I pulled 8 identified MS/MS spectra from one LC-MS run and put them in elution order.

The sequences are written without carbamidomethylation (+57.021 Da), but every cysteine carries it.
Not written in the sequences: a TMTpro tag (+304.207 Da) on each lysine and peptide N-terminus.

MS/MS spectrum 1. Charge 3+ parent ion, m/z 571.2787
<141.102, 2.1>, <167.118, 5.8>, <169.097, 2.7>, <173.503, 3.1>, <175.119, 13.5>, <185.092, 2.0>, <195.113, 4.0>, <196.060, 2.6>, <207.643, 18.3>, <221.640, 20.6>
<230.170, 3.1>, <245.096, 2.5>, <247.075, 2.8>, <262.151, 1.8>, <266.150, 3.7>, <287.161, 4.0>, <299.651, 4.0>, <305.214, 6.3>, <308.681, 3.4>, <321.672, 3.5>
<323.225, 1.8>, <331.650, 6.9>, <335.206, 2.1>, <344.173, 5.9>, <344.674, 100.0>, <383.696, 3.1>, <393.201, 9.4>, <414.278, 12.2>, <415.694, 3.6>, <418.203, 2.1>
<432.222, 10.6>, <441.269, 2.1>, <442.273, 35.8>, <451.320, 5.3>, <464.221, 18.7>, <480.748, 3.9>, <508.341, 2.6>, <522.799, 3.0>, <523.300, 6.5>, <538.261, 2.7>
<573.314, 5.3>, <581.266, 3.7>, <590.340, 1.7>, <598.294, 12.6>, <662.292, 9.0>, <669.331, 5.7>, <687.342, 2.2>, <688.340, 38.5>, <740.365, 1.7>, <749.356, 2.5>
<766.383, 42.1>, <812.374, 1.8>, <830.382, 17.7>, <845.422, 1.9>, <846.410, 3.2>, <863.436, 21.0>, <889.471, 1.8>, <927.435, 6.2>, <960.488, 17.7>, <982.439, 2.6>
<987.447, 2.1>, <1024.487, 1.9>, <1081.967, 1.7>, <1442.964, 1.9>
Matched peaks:
* 175.12 = y1
* 418.20 = y3
* 662.29 = y5
* 331.65 = y5++
* 830.38 = y7
* 415.69 = y7++
* 927.44 = y8
* 464.22 = y8++
* 1024.49 = y9
* 442.27 = b1
* 221.64 = b1++
* 573.31 = b2
* 287.16 = b2++
* 688.34 = b3
* 344.67 = b3++
* 393.20 = b4++
* 598.29 = y5-CH4SO
* 299.65 = y5-CH4SO++
* 669.33 = y6-CH4SO
* 766.38 = y7-CH4SO
* 812.37 = y7-H2O
* 383.70 = y7-CH4SO++
* 863.44 = y8-CH4SO
* 432.22 = y8-CH4SO++
* 960.49 = y9-CH4SO
* 414.28 = a1
* 141.10 = PA-CO internal
* 167.12 = PP-CO internal
* 169.10 = PA internal
* 195.11 = PP internal
* 245.10 = PM(+15.99) internal
* 247.08 = MD internal
* 266.15 = PPA internal
* 305.21 = intact tag
Best candidate: HMDPPPAPM(+15.99)QDR (99%)

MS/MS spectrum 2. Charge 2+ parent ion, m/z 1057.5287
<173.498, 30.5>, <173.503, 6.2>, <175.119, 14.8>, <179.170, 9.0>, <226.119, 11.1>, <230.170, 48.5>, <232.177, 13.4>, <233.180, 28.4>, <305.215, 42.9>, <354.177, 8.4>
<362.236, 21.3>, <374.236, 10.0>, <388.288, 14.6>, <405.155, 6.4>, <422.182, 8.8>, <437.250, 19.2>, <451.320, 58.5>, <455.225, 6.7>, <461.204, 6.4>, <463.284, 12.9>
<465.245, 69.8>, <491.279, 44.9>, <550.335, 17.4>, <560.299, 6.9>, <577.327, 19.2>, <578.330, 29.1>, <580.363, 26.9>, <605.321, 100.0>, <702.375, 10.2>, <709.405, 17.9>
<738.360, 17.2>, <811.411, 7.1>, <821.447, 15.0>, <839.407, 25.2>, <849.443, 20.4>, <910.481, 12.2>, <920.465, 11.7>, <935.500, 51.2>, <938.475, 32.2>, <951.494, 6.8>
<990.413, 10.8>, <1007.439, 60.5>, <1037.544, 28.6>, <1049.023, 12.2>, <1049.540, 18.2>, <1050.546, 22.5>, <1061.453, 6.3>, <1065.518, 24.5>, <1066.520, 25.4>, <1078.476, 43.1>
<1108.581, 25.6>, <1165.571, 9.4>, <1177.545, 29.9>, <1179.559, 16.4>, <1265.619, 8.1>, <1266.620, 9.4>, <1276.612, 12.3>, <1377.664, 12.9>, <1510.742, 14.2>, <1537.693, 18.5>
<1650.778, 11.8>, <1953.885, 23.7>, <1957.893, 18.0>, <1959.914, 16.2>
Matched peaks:
* 451.32 = y1
* 580.36 = y2
* 709.41 = y3
* 935.50 = y5
* 1049.54 = y6
* 1265.62 = y8
* 362.24 = b1
* 491.28 = b2
* 605.32 = b3
* 702.38 = b4
* 849.44 = b5
* 1065.52 = b7
* 1179.56 = b8
* 1276.61 = b9
* 463.28 = a2
* 577.33 = a3
* 821.45 = a5
* 1049.02 = parent-NH3++
* 461.20 = PFTD internal
* 305.22 = intact tag
* 1050.55 = y6 isotope
* 1066.52 = b7 isotope
* 1266.62 = y8 isotope
Best candidate: GENPFTDNPEEEK (99%)

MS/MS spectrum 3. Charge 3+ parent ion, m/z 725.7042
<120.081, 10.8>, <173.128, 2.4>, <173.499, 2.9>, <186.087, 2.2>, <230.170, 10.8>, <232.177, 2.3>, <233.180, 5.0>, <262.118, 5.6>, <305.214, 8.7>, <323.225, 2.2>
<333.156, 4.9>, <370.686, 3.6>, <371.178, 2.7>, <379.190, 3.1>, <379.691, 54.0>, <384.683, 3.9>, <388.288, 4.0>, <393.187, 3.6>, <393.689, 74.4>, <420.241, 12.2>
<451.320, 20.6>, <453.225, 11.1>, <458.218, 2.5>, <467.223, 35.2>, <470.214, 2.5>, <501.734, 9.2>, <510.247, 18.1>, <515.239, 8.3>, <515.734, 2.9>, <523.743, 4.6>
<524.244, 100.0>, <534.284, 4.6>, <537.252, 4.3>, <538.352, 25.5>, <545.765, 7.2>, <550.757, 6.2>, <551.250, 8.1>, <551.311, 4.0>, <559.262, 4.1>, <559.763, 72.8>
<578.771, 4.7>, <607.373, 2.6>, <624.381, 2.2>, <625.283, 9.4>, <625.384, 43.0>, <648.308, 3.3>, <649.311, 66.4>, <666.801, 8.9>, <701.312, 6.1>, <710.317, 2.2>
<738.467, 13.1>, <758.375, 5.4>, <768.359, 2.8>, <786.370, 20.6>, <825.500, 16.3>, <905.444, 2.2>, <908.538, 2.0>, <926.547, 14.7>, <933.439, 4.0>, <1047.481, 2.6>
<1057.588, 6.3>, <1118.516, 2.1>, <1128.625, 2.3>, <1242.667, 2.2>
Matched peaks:
* 451.32 = y1
* 538.35 = y2
* 625.38 = y3
* 738.47 = y4
* 825.50 = y5
* 926.55 = y6
* 1057.59 = y7
* 1128.63 = y8
* 1242.67 = y9
* 420.24 = b1
* 534.28 = b2
* 649.31 = b3
* 786.37 = b4
* 393.69 = b4++
* 933.44 = b5
* 467.22 = b5++
* 1047.48 = b6
* 524.24 = b6++
* 1118.52 = b7
* 559.76 = b7++
* 625.28 = b8++
* 607.37 = y3-H2O
* 908.54 = y6-H2O
* 768.36 = b4-H2O
* 384.68 = b4-H2O++
* 458.22 = b5-H2O++
* 515.24 = b6-H2O++
* 515.73 = b6-NH3++
* 550.76 = b7-H2O++
* 551.25 = b7-NH3++
* 666.80 = b9-H2O++
* 710.32 = b10-H2O++
* 758.38 = a4
* 905.44 = a5
* 186.09 = NA internal
* 262.12 = FN internal
* 333.16 = FNA internal
* 470.21 = HFNA internal
* 120.08 = F immonium
* 305.21 = intact tag
Best candidate: DNDHFNAMTSLSSK (99%)

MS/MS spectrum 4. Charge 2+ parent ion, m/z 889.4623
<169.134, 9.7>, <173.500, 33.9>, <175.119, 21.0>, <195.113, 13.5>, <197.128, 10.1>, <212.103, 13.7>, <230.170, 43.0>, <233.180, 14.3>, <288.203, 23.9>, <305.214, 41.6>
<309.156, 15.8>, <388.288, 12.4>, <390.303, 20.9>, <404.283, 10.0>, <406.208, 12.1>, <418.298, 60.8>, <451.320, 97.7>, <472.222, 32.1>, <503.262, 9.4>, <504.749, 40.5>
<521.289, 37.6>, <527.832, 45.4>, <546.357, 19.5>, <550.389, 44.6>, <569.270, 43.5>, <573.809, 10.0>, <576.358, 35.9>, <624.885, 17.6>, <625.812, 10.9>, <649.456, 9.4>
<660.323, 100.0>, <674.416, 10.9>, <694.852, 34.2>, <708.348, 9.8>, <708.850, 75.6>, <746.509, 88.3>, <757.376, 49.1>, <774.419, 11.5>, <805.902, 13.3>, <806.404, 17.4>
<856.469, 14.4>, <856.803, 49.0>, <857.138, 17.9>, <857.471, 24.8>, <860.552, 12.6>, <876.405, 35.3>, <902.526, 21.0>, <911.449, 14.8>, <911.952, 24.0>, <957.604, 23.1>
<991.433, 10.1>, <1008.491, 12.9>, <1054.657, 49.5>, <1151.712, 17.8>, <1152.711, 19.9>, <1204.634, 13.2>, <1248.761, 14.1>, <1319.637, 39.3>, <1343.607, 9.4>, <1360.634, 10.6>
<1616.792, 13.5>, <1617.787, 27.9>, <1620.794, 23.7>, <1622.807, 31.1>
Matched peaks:
* 175.12 = y1
* 288.20 = y2
* 876.41 = y7
* 991.43 = y8
* 1360.63 = y11
* 418.30 = b1
* 546.36 = b2
* 674.42 = b3
* 902.53 = b5
* 1343.61 = y11-NH3
* 390.30 = a1
* 305.21 = intact tag
Best candidate: LQQLDEENSELR (90%)

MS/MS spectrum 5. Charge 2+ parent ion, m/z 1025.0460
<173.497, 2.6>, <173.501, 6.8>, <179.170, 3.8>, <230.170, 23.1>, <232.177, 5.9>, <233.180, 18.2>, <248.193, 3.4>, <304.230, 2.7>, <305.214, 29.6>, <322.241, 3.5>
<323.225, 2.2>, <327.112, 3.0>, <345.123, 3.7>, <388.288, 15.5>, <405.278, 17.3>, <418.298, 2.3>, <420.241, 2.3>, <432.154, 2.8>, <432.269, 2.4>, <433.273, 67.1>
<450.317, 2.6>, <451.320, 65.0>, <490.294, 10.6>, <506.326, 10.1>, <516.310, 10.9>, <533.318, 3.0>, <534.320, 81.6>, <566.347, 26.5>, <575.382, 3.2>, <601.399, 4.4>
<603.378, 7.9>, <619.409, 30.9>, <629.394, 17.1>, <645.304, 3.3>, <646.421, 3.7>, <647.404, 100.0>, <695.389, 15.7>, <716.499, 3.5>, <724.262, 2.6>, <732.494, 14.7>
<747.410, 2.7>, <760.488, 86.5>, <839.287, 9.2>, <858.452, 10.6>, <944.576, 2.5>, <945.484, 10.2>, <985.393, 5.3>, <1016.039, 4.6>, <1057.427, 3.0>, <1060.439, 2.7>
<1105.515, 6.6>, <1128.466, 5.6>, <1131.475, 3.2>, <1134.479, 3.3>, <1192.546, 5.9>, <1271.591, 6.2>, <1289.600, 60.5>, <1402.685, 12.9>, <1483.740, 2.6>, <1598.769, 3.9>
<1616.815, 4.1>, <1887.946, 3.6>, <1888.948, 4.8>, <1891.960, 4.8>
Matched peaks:
* 451.32 = y1
* 566.35 = y2
* 695.39 = y3
* 858.45 = y4
* 945.48 = y5
* 1105.52 = y6
* 1192.55 = y7
* 1289.60 = y8
* 645.30 = y8++
* 1402.69 = y9
* 1616.82 = y11
* 433.27 = b1
* 534.32 = b2
* 647.40 = b3
* 760.49 = b4
* 944.58 = b6
* 1483.74 = b10
* 1598.77 = b11
* 1271.59 = y8-H2O
* 516.31 = b2-H2O
* 629.39 = b3-H2O
* 405.28 = a1
* 506.33 = a2
* 619.41 = a3
* 732.49 = a4
* 1016.04 = parent-H2O++
* 327.11 = PSC-H2O internal
* 345.12 = PSC internal
* 432.15 = PSCS internal
* 724.26 = PSCSYE internal
* 305.21 = intact tag
Best candidate: QTILPSCSYEDK (99%)

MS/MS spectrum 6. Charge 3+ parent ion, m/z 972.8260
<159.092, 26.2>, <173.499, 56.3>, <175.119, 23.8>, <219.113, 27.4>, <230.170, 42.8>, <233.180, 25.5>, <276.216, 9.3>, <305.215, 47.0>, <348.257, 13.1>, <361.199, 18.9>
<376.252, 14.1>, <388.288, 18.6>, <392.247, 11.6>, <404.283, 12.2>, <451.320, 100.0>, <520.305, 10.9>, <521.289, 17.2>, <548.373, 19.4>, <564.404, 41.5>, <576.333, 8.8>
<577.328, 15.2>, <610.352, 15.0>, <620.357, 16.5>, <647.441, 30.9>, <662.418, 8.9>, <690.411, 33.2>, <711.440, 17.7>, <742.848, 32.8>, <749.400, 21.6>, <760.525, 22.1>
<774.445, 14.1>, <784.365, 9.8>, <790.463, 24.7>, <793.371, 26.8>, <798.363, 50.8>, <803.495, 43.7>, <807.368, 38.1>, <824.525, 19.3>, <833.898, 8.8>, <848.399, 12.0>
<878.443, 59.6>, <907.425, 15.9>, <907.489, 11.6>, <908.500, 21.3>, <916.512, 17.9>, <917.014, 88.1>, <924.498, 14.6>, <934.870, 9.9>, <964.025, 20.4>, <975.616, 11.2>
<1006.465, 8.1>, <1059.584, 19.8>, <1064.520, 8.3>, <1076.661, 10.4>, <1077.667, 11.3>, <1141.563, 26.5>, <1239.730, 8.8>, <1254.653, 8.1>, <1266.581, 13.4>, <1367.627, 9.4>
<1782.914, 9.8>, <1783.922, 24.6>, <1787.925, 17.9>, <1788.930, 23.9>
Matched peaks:
* 451.32 = y1
* 564.40 = y2
* 711.44 = y3
* 824.53 = y4
* 520.31 = y6++
* 1239.73 = y8
* 392.25 = b1
* 521.29 = b2
* 620.36 = b3
* 749.40 = b4
* 878.44 = b5
* 1064.52 = b6
* 1266.58 = b8
* 647.44 = y3-CH4SO
* 760.53 = y4-CH4SO
* 975.62 = y6-CH4SO
* 1076.66 = y7-CH4SO
* 1788.93 = y13-CH4SO
* 159.09 = W immonium
* 305.22 = intact tag
* 1077.67 = y7-CH4SO isotope
Best candidate: SEVEEWSDM(+15.99)YTVTSQLM(+15.99)LK (90%)

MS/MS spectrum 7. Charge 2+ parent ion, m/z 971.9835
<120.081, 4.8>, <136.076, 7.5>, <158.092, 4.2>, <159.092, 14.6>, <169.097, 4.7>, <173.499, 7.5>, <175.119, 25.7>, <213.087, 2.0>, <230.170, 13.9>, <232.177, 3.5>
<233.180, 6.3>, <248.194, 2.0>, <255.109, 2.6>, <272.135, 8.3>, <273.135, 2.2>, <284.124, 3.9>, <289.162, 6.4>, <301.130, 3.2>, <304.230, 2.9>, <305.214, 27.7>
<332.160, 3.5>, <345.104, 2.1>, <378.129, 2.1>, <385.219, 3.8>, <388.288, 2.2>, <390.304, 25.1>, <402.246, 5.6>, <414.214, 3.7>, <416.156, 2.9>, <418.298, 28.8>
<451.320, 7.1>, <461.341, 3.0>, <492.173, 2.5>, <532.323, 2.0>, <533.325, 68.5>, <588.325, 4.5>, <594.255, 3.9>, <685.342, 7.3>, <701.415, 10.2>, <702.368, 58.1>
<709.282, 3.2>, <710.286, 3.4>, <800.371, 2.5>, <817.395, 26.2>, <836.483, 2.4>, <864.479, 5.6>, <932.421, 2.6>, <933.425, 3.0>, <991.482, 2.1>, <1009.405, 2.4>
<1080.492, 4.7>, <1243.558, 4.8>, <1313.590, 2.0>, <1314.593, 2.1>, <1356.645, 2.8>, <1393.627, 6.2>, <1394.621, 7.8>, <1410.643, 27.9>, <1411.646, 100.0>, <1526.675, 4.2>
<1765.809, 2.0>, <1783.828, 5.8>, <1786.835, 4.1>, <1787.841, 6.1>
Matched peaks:
* 175.12 = y1
* 289.16 = y2
* 402.25 = y3
* 588.33 = y4
* 702.37 = y5
* 817.40 = y6
* 932.42 = y7
* 1313.59 = y10
* 1410.64 = y11
* 418.30 = b1
* 533.33 = b2
* 701.42 = b4
* 864.48 = b5
* 158.09 = y1-NH3
* 272.14 = y2-NH3
* 385.22 = y3-NH3
* 685.34 = y5-NH3
* 800.37 = y6-NH3
* 1393.63 = y11-NH3
* 390.30 = a1
* 836.48 = a5
* 169.10 = PA internal
* 213.09 = DP internal
* 273.14 = NW-CO internal
* 284.12 = DPA internal
* 301.13 = NW internal
* 332.16 = PAY internal
* 345.10 = DDN internal
* 378.13 = FDD internal
* 414.21 = NWL internal
* 416.16 = DNW internal
* 492.17 = FDDN internal
* 594.26 = PAYFD internal
* 709.28 = PAYFDD internal
* 120.08 = F immonium
* 136.08 = Y immonium
* 159.09 = W immonium
* 305.21 = intact tag
* 933.43 = y7 isotope
* 1314.59 = y10 isotope
* 1394.62 = y11-NH3 isotope
Best candidate: IDPAYFDDNWLNR (99%)

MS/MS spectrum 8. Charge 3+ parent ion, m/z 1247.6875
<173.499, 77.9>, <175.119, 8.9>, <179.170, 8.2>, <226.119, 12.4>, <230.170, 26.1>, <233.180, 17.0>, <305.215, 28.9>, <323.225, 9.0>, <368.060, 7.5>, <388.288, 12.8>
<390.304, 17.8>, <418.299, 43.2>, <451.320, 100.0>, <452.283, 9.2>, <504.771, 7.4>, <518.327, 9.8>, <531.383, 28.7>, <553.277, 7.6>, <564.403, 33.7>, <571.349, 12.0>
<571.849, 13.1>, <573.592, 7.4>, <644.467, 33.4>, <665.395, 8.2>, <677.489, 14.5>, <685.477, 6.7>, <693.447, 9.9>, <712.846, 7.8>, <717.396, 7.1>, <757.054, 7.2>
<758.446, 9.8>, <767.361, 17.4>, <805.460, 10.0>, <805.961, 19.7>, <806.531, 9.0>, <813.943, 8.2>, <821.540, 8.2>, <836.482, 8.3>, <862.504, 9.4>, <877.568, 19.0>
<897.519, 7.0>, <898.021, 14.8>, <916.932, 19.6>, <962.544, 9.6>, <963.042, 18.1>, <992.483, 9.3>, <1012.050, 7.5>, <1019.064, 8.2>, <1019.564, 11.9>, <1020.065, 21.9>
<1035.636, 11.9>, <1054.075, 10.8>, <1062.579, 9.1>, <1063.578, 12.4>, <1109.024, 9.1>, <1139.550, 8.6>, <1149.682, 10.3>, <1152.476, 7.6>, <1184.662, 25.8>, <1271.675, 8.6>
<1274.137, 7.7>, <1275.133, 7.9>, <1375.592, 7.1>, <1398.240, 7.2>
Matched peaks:
* 451.32 = y1
* 564.40 = y2
* 677.49 = y3
* 806.53 = y4
* 877.57 = y5
* 1035.64 = y7
* 518.33 = y7++
* 1149.68 = y8
* 418.30 = b1
* 531.38 = b2
* 644.47 = b3
* 571.35 = b7++
* 805.46 = b11++
* 897.52 = b13++
* 1019.06 = b15++
* 1062.58 = b16++
* 1054.08 = b16-NH3++
* 390.30 = a1
* 305.22 = intact tag
* 571.85 = b7++ isotope
* 898.02 = b13++ isotope
* 1019.56 = b15++ isotope
* 1020.07 = b15++ 2nd isotope
Best candidate: LLIPERDPLEEIAENSPQTAANSAAELLK (99%)

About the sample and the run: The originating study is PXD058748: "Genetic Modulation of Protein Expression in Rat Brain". In terms of species, the sample is from Rattus norvegicus. The digestion used trypsin. Peptides were fragmented with HCD and the spectra were recorded on Orbitrap Fusion.